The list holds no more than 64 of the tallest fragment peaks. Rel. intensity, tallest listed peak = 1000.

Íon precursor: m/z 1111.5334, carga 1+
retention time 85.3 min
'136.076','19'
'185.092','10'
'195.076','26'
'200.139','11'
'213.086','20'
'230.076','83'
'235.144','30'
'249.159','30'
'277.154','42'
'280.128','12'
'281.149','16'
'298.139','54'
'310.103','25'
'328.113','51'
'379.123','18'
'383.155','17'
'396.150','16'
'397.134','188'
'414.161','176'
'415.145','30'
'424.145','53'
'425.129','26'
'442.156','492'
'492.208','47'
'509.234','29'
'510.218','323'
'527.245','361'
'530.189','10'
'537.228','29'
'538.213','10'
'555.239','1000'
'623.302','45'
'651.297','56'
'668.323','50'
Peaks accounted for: {"imm. Y": 136.076, "a2+": 185.092, "b2+": 213.086, "internal DN": 230.076, "internal IY-CO": 249.159, "internal IY": 277.154, "y2+": 281.149, "b3+": 328.113, "a4+": 414.161, "b4-H2O+": 424.145, "b4-NH3+": 425.129, "b4+": 442.156, "a5+": 527.245, "b5-H2O+": 537.228, "b5-NH3+": 538.213, "b5+": 555.239, "b6-NH3+": 651.297, "b6+": 668.323}
Match: (-17.03)-QTDNIIYVY (99%)
Modifications: cyclisation to pyroglutamate on the N-terminus | Molecular formula: C52H74N10O17 | Calculated mass: 1110.5233 Da | Precursor mass error: +2.5 ppm | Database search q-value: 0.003 | Source protein: Intraflagellar transport protein 172 homolog (IFT172, Q9UG01) | Location: 85-93 | Protein's organism: Homo sapiens | Observed mass: 1110.526 Da | Order taken from the database: Q1-T2, V8-Y9

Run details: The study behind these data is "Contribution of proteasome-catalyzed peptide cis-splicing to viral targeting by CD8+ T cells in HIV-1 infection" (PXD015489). The origin of the sample is Homo sapiens. The sample: strain: C8166; material: T cell line cells; treatment: uninfected; extract: HLA class I-bound peptides (W6/32 immunoprecipitation). The analysis was done without digesting the sample with a protease. What were the spectra measured on? Orbitrap Fusion Lumos.